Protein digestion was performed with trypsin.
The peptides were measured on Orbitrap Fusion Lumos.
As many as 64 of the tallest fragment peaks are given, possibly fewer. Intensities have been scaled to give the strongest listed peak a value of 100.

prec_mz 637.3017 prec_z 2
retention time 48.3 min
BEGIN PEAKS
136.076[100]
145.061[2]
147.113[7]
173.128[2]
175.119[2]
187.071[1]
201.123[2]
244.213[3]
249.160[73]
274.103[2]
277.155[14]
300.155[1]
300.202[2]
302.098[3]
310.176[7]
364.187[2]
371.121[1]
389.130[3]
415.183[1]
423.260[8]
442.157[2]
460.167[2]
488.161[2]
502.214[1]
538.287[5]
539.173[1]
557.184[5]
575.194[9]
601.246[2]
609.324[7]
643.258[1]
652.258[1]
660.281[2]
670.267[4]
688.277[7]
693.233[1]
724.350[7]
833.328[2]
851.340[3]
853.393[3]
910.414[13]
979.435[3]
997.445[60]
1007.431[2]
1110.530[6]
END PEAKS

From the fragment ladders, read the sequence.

Precursor m/z 637.3017 at 2+ works out to 1272.589 Da neutral mass.

Reading from the C-terminal end, the y series starts at water plus a proton (19.018):
y1 147.113: +128.095 = K
y2 310.176: +163.063 = Y
y3 423.260: +113.084 = L/I
y4 538.287: +115.027 = D
y5 609.324: +71.037 = A
y6 724.350: +115.026 = D
y7 853.393: +129.043 = E
y8 910.414: +57.021 = G
y9 997.445: +87.031 = S
y10 1110.530: +113.085 = L/I
From the last y ion to the whole peptide (MH+): 163.07 = Y

Beginning at a proton (1.007), read the b ions from the N-terminus:
b2 277.155: +276.148 = tentatively L/I + Y, order unknown
b3 364.187: +87.032 = S
b? 851.340: +487.153 = an unassigned stretch
(MH+ - H2O) less the final b ion: 404.25 = an unassigned stretch

Assigned peptide YLSGEDADLYK, theoretical mass 1272.587 Da. The mass differences alone cannot distinguish L from I.

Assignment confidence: near certain
Interpreted peaks:
136.076 imm(Y)
145.061 internal SG
147.113 y1
173.128 internal LS-CO
187.071 internal GE
201.123 internal LS
249.160 a2
274.103 internal SGE
277.155 b2
300.155 internal ADL
302.098 internal GED
310.176 y2
364.187 b3
389.130 internal SGED
415.183 internal DADL
423.260 y3
538.287 y4
609.324 y5
724.350 y6
833.328 b8-H2O
851.340 b8
853.393 y7
910.414 y8
979.435 y9-H2O
997.445 y9
1110.530 y10